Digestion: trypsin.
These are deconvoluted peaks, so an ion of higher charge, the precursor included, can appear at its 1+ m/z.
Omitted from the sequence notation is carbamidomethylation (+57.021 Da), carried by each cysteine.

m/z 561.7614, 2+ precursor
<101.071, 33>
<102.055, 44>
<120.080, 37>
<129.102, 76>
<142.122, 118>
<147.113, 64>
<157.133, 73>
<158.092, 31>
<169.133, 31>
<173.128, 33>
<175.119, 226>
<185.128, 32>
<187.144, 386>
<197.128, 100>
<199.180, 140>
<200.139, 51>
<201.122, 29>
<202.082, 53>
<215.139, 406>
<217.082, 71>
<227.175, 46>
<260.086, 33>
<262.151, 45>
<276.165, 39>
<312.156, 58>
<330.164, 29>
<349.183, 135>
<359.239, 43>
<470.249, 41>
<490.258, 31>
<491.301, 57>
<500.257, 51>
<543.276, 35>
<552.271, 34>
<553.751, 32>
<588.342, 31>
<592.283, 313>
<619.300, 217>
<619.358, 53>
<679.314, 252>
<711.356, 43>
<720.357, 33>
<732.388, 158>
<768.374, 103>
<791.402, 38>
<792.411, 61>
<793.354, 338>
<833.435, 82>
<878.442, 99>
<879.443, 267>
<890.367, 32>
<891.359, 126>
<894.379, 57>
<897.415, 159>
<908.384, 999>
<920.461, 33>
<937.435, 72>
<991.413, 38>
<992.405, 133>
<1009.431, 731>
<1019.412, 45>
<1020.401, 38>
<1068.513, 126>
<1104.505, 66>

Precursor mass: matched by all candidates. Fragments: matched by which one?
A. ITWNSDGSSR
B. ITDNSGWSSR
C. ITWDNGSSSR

B
b and y ions matched in the spectrum: 6 for A, 10 for B and 6 for C.

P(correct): 0.99
Interpreted peaks: 908.384 = y8, 1009.431 = y9, 215.139 = b2, 187.144 = a2, 793.354 = y7, 592.283 = y5, 679.314 = y6, 175.119 = y1, 349.183 = y3, 992.405 = y9-NH3, 891.359 = y8-NH3, 197.128 = b2-H2O, 217.082 = internal-TD, 312.156 = b3-H2O, 202.082 = internal-NS, 262.151 = y2, 991.413 = y9-H2O, 890.367 = y8-H2O, 158.092 = y1-NH3, 330.164 = b3